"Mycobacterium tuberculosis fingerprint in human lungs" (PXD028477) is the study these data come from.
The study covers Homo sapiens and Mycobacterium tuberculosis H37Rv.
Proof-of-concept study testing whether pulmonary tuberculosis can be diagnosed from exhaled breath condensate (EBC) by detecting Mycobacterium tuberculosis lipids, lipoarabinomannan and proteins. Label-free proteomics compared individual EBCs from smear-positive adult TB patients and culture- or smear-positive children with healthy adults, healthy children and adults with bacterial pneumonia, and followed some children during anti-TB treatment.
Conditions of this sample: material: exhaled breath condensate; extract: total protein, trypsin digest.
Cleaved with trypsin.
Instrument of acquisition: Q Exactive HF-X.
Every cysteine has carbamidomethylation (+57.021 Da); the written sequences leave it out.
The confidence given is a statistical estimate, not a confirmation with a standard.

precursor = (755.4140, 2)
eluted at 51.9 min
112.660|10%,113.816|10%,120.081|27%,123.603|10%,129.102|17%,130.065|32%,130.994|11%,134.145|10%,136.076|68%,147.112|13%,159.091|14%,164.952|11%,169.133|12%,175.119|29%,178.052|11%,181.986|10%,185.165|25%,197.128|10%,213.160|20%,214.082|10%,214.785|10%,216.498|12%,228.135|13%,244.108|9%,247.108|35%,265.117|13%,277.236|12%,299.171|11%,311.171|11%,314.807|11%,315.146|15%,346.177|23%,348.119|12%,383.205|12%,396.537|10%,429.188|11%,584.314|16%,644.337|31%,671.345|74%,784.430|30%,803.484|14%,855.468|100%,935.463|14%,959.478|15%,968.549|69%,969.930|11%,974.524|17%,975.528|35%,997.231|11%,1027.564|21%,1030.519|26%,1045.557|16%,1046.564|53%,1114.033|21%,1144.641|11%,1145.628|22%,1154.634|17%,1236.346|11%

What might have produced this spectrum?
LNAGWIAISPSPQR 99%

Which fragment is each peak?
Imm-W 159.091
y1 175.119
b2 228.135
b3 299.171
internal AGW 315.146
y3-17 383.205
internal NAGW 429.188
y5 584.314
y6 671.345
y7 784.430
y8 855.468
y9 968.549
y10 1154.634

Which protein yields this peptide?
Conserved protein (Rv3079c, I6XG43, Mycobacterium tuberculosis), residues 193 to 206.

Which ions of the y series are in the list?
y1, y5, y6, y7, y8, y9 and y10.

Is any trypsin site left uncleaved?
Zero missed sites.

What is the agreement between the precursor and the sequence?
The calculated m/z is 755.4123, so the error is +2.3 ppm.